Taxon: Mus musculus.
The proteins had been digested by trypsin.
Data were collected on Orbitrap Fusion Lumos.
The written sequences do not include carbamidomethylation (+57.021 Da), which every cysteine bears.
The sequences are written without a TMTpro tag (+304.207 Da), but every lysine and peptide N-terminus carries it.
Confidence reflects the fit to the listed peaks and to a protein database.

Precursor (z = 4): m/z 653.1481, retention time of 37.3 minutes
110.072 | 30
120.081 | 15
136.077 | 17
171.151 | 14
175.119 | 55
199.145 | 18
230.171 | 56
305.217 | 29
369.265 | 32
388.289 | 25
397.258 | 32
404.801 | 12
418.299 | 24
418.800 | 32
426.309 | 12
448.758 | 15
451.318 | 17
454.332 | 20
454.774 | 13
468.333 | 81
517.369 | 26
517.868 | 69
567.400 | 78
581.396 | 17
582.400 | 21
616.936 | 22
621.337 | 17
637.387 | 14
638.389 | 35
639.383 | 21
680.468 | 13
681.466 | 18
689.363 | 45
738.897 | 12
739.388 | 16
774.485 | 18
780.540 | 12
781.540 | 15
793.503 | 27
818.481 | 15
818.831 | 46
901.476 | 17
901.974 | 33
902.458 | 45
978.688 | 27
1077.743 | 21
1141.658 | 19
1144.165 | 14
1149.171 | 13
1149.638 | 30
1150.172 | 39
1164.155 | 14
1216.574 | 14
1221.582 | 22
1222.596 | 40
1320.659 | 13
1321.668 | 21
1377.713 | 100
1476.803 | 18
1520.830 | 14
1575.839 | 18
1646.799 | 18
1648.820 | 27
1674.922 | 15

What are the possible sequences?
KVVVVVPNEEDWKR
Reliability: 99%

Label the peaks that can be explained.
175.119  y1+
793.503  y3+
397.258  y3++
454.774  y4++
1377.713  y8+
689.363  y8++
1476.803  y9+
738.897  y9++
1575.839  y10+
1674.922  y11+
369.265  b1++
418.800  b2++
468.333  b3++
517.868  b4++
567.400  b5++
616.936  b6++
305.217  tag ion